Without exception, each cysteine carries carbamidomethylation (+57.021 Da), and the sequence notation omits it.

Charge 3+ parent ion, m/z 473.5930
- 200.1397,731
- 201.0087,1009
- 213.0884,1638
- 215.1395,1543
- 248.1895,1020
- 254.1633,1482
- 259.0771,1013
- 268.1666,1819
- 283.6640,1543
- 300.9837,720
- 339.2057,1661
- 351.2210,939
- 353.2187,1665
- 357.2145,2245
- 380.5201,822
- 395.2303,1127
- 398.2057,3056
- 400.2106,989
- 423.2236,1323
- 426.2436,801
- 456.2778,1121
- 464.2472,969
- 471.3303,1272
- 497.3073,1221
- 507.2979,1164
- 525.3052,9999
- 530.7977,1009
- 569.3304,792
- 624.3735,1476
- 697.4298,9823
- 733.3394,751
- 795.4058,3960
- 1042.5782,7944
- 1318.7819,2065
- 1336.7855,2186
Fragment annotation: y6 (795.4058) | y6²⁺ (398.2057) | b3 (357.2145) | b5 (525.3052) | b6 (624.3735) | y4-H3PO4 (471.3303) | y6-H3PO4 (697.4298) | b3-H2O (339.2057) | b5-H2O (507.2979) | a5 (497.3073) | VPA internal (268.1666)
Sequence: KEVPAVPET(ph)LKK, probability 90%
Chemical formula: C61H108N15O21P
Mass error: -0.7 ppm
Explained intensity: 52%
Backbone bonds with an ion: 3 of 11
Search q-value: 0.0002
Protein's organism: Homo sapiens
Measured neutral mass: 1417.757 Da
Residues the ladder does not order: K1-V3, P4-A5, P7-K12

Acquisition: Organism: Homo sapiens. The proteins were cleaved with trypsin. Measured on Q Exactive HF-X. Charge deconvolution was applied to those fragments whose charge was readable.